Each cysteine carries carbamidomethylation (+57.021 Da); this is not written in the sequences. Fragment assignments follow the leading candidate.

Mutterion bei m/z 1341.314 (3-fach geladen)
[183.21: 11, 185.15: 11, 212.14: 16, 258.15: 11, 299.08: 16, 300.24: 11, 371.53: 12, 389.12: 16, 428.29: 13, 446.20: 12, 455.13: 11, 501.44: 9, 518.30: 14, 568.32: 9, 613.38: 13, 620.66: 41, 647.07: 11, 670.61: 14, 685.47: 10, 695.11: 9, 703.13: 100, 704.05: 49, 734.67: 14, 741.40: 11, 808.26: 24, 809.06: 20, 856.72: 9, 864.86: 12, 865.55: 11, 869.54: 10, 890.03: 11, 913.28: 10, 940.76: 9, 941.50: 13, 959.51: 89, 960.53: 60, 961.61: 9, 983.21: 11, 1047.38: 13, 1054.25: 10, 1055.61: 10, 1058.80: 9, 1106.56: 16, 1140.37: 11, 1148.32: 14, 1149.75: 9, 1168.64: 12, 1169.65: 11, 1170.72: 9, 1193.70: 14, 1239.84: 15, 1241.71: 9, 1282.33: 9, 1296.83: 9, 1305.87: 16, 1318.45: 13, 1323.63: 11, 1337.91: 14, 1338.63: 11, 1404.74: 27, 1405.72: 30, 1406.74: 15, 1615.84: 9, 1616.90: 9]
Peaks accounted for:
  258.15 y_2-NH3
  371.53 b_6++
  389.12 y_3
  518.30 y_4
  613.38 b_5
  620.66 b_10++
  703.13 y_12++
  741.40 b_6
  808.26 y_14++
  869.54 b_7
  940.76 b_16++
  941.50 y_8-H2O
  959.51 y_8
  960.53 y_8 iso1
  1055.61 b_8
  1106.56 y_9
  1148.32 b_21++ or y_22-H2O++
  1168.64 b_9
  1193.70 y_10
  1338.63 b_11
  1404.74 y_12
  1405.72 y_12 iso1
Candidate: DTMHQQQWLAVIEELGGTEGALPIPNSFPQSEENQK, firm
Elemental formula: C175H269N47O60S; Theoretical neutral mass: 4020.9164 Da; Backbone bonds with an ion: 15 of 35; Measured neutral mass: 4020.920 Da

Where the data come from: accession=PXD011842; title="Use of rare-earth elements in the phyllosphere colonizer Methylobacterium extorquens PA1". Organism(s): Methylorubrum extorquens PA1. The proteins had been digested by trypsin. Instrument and fragmentation method: Orbitrap Fusion, HCD. Fragment m/z values are accurate only to about 0.5.